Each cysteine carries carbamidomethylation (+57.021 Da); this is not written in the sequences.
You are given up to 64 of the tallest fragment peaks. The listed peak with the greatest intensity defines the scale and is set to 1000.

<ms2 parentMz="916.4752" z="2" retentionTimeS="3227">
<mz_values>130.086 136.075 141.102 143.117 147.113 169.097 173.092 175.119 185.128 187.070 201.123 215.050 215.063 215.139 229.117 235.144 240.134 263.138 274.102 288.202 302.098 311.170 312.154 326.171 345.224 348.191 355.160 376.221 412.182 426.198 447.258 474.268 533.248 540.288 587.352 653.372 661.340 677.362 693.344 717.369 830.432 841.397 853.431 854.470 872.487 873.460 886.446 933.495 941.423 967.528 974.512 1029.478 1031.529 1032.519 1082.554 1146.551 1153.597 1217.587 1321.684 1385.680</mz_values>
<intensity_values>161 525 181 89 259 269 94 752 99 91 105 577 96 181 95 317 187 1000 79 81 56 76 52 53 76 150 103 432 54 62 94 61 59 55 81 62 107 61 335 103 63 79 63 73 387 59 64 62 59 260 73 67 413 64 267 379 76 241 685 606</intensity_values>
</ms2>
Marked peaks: 175.119 = y1+ +R; 533.248 = y5+; 717.369 = y7+ +IA; 873.460 = y9+ +GV; 974.512 = y10+ +T; 1031.529 = y11+ +G; 1146.551 = y12+ +D; 1217.587 = y13+ +A; 1385.680 = y15+ +PA; 693.344 = y15++; 263.138 = b2+ +VY; 376.221 = b3+ +I; 447.258 = b4+ +A; 540.288 = y6-CH4SO+; 653.372 = y7-CH4SO+; 967.528 = y11-CH4SO+; 1082.554 = y12-CH4SO+; 1153.597 = y13-CH4SO+; 1321.684 = y15-CH4SO+; 661.340 = y15-CH4SO++; 235.144 = a2+; 141.102 = int. AP-CO; 169.097 = int. AP; 185.128 = int. IA; 187.070 = int. AD; 240.134 = int. APA; 274.102 = int. DGT; 311.170 = int. APAA; 348.191 = int. YIA; 355.160 = int. PAAD; 412.182 = int. PAADG; 136.075 = imm Y
First choice: VYIAPAADGTGVIAGGPM[+15.9949]R - very high
PTMs: oxidation on M18 | Chemical formula: C80H130N22O25S | Calculated monoisotopic mass: 1830.9298 Da | Precursor error: +3.3 ppm | Intensity explained: 72% | Cleavages seen: 11 of 18 | Precursor neutral mass: 1830.936 Da | Order taken from the database: V1-Y2, P5-A6, G11-V12, I13-A14, G15-M18

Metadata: Cleaved with trypsin. Mass spectrometer: Q Exactive.